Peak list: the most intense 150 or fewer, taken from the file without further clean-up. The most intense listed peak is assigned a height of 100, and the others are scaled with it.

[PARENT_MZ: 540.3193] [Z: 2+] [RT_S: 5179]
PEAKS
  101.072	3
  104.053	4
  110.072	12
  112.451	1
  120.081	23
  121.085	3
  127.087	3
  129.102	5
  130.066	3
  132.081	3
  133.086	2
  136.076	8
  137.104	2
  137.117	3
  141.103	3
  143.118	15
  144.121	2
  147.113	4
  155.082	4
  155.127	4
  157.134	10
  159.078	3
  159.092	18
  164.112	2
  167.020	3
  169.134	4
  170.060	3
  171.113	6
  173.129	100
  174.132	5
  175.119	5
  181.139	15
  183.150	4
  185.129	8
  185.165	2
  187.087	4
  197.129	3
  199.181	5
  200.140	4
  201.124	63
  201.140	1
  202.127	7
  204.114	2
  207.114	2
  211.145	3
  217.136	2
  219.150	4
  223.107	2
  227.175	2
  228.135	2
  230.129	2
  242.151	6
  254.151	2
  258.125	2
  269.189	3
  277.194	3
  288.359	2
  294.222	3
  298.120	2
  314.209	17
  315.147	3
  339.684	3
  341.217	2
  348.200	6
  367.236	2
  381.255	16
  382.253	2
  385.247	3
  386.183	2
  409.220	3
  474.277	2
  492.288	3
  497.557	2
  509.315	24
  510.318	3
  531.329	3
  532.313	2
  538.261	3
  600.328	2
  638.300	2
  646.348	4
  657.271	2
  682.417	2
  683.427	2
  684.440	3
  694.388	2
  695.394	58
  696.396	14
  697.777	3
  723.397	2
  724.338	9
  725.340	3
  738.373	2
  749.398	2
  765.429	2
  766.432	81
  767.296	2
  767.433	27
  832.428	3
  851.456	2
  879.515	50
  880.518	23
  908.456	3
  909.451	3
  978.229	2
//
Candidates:
- SLLAWQSLR[+6.0201]: very high, 99%
Elemental formula: C43[13C]6H80N14O13; Theoretical neutral mass: 1078.6231 Da; Share of listed intensity explained: 70%; Backbone bonds with an ion: 7 of 8; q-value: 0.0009; Protein match: Plectin (PLEC, Q15149); Location: 1029-1037; Taxon: Homo sapiens; Observed mass: 1078.624 Da; Order taken from the database: S1-L2
Peak labels:
* 181.139 = y1
* 294.222 = y2
* 381.255 = y3
* 509.315 = y4
* 695.394 = y5
* 348.200 = y5^2
* 766.432 = y6
* 879.515 = y7
* 201.124 = b2
* 314.209 = b3
* 385.247 = b4
* 164.112 = y1-NH3
* 277.194 = y2-NH3
* 492.288 = y4-NH3
* 339.684 = y5-NH3^2
* 749.398 = y6-NH3
* 367.236 = b4-H2O
* 173.129 = a2
* 157.134 = int LA-CO
* 185.129 = int LA
* 199.181 = int LL-CO
* 227.175 = int LL
* 230.129 = int AW-CO
* 258.125 = int AW
* 315.147 = int WQ
* 386.183 = int AWQ
* 101.072 = Q immonium
* 159.092 = W immonium
* 174.132 = a2 isotope
* 202.127 = b2 isotope
* 510.318 = y4 isotope
* 696.396 = y5 isotope
* 767.433 = y6 isotope
* 880.518 = y7 isotope

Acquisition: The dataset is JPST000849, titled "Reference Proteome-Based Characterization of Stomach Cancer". Sample from Homo sapiens. Conditions of this sample: strain: SNU-1; material: cells; health: stomach cancer; fraction: fraction 7. Enzyme used for proteolysis: trypsin. Fragmentation: HCD; instrument: Q Exactive.